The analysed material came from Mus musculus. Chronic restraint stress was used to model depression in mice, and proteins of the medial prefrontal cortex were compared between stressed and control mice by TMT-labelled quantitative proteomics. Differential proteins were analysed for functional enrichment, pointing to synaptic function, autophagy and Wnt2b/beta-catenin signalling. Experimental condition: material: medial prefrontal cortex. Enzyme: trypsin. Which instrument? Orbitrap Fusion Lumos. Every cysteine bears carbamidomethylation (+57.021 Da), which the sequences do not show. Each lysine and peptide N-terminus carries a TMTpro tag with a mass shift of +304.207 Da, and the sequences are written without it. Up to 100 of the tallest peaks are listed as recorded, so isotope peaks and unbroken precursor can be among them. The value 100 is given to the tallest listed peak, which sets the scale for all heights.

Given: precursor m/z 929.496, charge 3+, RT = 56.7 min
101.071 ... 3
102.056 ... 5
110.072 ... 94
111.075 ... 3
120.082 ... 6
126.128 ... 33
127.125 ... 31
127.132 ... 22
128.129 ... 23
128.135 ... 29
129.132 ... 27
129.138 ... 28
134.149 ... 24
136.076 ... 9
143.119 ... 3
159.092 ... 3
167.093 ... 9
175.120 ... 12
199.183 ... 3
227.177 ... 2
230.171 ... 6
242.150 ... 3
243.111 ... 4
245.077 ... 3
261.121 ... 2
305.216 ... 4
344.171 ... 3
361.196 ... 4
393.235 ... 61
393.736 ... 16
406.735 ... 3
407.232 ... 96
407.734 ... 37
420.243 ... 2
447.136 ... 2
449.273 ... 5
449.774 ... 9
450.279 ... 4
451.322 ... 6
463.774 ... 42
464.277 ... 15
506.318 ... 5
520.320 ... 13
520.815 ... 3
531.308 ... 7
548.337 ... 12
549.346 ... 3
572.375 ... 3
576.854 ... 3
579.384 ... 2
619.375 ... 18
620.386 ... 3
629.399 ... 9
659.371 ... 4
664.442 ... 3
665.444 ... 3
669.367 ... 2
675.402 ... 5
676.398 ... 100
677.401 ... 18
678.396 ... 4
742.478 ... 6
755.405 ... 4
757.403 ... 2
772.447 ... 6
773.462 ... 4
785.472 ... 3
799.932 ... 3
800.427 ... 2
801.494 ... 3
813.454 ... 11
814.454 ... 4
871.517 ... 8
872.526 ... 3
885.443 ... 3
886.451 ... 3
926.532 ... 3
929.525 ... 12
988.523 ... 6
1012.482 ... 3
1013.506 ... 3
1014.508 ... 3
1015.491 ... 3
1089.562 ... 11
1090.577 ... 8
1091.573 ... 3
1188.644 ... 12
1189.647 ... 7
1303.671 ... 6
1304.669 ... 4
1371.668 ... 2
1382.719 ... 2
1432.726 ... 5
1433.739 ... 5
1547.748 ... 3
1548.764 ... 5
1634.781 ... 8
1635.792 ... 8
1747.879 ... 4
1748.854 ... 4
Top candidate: SGVAGHLILSDEDVTSELQGLWR (0.99)
Calculated mass: 2785.4571 Da
Backbone bonds with an ion: 19 of 22
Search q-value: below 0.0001
Source protein: Plexin-B1 (Plxnb1, Q8CJH3)
Position in protein: 1793-1815
Species: Mus musculus
Order not fixed by the main ion series: S1-G2, S16-E17, G20-L21
Annotated peaks:
676.398  b5
407.232  b6^2
110.072  Imm-H
463.774  b7^2
407.734  b6^2 isotope
126.128  reporter
127.125  reporter
128.135  reporter
129.138  reporter
129.132  reporter
134.149  reporter
128.129  reporter
127.132  reporter
677.401  b5 isotope
619.375  b4
464.277  b7^2 isotope
520.320  b8^2
548.337  b3
1188.644  y10
175.120  y1
1089.562  y9
813.454  b6
1634.781  y14
1635.792  y14 isotope
531.308  y4
1189.647  y10 isotope
1303.671  y11
772.447  y6
988.523  y8
1432.726  y12
449.273  b2
102.056  Imm-E
1548.764  y13 isotope
1433.739  y12 isotope
361.196  y2
814.454  b6 isotope
1747.879  y15
1304.669  y11 isotope
305.216  whole tag
659.371  y5
111.075  Imm-H isotope
799.932  b13^2
1547.748  y13
242.150  int. LQ
576.854  b9^2
199.183  int. LI-28
926.532  b7
344.171  y2-17
101.071  Imm-Q
245.077  int. DE
159.092  Imm-W
800.427  b13^2 isotope
447.136  int. SDED
227.177  int. LI
Probably co-isolated: GPLGIEYGLSLPLGEDYEQK/3 at m/z 929.52, with y1 451.322, b3 572.375, y2 579.384, b4 629.399, b5 742.478, y9 1382.719